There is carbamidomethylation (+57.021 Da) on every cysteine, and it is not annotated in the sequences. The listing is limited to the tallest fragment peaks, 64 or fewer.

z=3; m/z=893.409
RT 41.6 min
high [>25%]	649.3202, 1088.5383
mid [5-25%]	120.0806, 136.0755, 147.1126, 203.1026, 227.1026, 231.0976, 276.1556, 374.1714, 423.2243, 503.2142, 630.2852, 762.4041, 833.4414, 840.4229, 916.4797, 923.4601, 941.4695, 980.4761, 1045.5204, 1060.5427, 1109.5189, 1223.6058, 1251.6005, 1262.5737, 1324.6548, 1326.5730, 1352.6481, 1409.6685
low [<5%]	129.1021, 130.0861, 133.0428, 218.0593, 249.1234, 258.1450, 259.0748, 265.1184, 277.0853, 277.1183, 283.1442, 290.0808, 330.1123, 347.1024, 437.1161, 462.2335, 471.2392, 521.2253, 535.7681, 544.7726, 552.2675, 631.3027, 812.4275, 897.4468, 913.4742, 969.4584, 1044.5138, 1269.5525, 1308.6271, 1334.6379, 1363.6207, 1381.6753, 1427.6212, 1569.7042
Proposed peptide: TEENRPLTFYTGCEM(+15.99)ALPEFEK
Est. probability: 99%
Alternatives: n/a
Modifications: oxidation on M15 | Share of listed intensity explained: 95% | Bonds covered: 17 of 21 | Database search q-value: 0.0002 | Precursor neutral mass: 2677.205 Da
Peak annotations:
mz,ion
120.0806,imm(F)
129.1021,y1-H2O
130.0861,y1-NH3
133.0428,imm(C(cam))
136.0755,imm(Y)
147.1126,y1
203.1026,a2
218.0593,GC internal
227.1026,PE internal
231.0976,b2
249.1234,TF internal
258.1450,y2-H2O
259.0748,EM(+15.99)-H2O internal
265.1184,YT internal
276.1556,y2
277.0853,EM(+15.99) internal
277.1183,EF internal
290.0808,CE internal
347.1024,GCE internal
374.1714,PEF internal
423.2243,y3
437.1161,CEM(+15.99) internal
462.2335,b8-H2O++
471.2392,b8++
503.2142,PEFE internal
535.7681,b9-H2O++
544.7726,b9++
552.2675,y4
630.2852,b5
649.3202,y5
762.4041,y6
812.4275,a7
833.4414,y7
840.4229,b7
913.4742,a8
916.4797,y8-CH4SO
923.4601,b8-H2O
941.4695,b8
980.4761,y8
1045.5204,y9-CH4SO
1060.5427,a9
1088.5383,b9
1109.5189,y9
1223.6058,a10
1251.6005,b10
1262.5737,y11-CH4SO
1269.5525,y10
1324.6548,a11
1326.5730,y11
1334.6379,b11-H2O
1352.6481,b11
1363.6207,y12-CH4SO
1381.6753,a12
1409.6685,b12
1427.6212,y12
1569.7042,b13

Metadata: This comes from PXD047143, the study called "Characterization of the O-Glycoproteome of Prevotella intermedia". Organism(s): Prevotella intermedia ATCC 25611 = DSM 20706. The protein sample was treated with trypsin for digestion. Spectra from Orbitrap Fusion Lumos, fragmentation method HCD.